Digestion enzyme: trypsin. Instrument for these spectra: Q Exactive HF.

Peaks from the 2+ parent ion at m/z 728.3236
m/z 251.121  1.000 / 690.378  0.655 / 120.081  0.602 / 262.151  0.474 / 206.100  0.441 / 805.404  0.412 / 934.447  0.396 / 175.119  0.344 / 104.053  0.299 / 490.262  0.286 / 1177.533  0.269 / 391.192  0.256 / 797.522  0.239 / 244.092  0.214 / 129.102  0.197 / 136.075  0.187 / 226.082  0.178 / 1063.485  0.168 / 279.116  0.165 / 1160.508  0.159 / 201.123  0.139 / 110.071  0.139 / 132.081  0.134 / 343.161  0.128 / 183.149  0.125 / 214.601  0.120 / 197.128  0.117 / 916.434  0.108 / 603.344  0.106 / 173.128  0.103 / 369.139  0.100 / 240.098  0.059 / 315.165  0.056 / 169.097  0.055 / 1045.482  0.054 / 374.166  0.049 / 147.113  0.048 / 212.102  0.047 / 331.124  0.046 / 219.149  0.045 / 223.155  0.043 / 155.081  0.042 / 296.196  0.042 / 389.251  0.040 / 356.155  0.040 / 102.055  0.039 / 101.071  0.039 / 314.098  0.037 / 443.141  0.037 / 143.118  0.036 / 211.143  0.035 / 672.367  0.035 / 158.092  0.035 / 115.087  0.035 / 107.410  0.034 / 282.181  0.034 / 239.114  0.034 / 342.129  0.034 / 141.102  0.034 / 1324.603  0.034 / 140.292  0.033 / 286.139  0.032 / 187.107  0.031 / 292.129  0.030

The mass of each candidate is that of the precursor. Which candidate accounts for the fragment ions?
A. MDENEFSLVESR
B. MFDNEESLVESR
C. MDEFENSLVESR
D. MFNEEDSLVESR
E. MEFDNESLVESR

D.

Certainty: confident, 99%
Peak assignments: 102.055: imm(E), 104.053: imm(M), 120.081: imm(F), 158.092: y1-NH3, 173.128: internal SL-CO, 175.119: y1, 201.123: internal SL, 226.082: internal NE-H2O, 244.092: internal NE, 251.121: a2, 262.151: y2, 279.116: b2, 374.166: y3-NH3, 391.192: y3, 490.262: y4, 603.344: y5, 672.367: y6-H2O, 690.378: y6, 805.404: y7, 916.434: y8-H2O, 934.447: y8, 1045.482: y9-H2O, 1063.485: y9, 1160.508: y10-NH3, 1177.533: y10, 1324.603: y11